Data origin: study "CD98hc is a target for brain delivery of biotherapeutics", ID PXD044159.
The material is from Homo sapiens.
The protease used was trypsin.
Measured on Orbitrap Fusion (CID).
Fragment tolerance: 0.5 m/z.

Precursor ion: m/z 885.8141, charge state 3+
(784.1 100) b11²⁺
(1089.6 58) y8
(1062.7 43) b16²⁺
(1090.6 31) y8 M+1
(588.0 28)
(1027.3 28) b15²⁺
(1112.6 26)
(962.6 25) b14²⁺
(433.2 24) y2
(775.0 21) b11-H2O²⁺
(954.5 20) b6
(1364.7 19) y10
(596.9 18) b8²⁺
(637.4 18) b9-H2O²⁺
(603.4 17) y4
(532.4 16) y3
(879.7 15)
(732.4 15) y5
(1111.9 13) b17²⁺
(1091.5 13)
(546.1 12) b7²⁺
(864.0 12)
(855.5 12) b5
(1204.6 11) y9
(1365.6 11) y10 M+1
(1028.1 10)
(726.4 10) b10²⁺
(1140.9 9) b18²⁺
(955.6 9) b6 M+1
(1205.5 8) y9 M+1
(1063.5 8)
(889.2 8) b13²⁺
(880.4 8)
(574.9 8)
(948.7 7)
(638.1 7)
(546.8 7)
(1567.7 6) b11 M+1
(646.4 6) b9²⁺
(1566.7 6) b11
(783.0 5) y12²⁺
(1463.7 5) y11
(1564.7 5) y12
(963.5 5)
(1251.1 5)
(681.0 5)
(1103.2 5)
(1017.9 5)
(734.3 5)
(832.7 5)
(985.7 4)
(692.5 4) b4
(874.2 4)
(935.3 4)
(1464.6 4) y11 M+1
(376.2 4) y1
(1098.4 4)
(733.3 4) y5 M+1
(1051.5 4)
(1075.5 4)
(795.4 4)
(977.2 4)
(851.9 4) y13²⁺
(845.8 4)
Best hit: (+229.16)-VYSIYVHTVC(+57.02)DPLFEAVGK(+229.16), probability 99%
Chemical formula: C118[13C]8H193N25[15N]2O33S
Monoisotopic mass: 2654.4184 Da
Mass error: +0.8 ppm
Explained intensity: 74%
Bond coverage: 14 of 18
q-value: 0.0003
From protein: Caveolin-1 (CAV1, Q03135)
Location: 147-165
Protein's organism: Homo sapiens
Stretches of unproven order: V1-I4, P12-L13